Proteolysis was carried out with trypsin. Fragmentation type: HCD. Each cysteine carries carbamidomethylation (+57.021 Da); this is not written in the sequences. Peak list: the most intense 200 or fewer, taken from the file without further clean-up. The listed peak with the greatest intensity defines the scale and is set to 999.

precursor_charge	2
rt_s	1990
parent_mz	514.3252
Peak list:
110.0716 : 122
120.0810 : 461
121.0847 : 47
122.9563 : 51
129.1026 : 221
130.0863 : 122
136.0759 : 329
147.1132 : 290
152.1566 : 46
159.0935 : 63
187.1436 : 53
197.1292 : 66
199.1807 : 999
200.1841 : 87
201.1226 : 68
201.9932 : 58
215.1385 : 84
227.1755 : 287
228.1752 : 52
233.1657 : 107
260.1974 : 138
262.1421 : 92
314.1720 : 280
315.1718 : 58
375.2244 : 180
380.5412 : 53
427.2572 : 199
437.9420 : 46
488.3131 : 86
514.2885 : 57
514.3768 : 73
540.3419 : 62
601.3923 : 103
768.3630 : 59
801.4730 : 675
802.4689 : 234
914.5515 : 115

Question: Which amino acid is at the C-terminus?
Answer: K (lysine).

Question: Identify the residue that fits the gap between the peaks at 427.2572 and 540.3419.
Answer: The observed gap, 113.0847, agrees with the residue mass of leucine or isoleucine (L/I), 113.0841.

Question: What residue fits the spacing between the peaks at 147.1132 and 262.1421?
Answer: Here the gap is 115.0289, a match for aspartate (D) with its residue mass of 115.0269.

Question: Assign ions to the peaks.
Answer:
  147.1132 y1 +K
  262.1421 y2 +D
  375.2244 y3 +L
  488.3131 y4 +I
  601.3923 y5 +I
  801.4730 y7 +AE
  914.5515 y8 +I
  227.1755 b2 +II
  427.2572 b4 +AE
  540.3419 b5 +I
  129.1026 y1-18
  130.0863 y1-17
  199.1807 a2
  314.1720 int IAE
  200.1841 a2 isotope

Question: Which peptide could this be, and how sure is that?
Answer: IIAEIILDK (very high)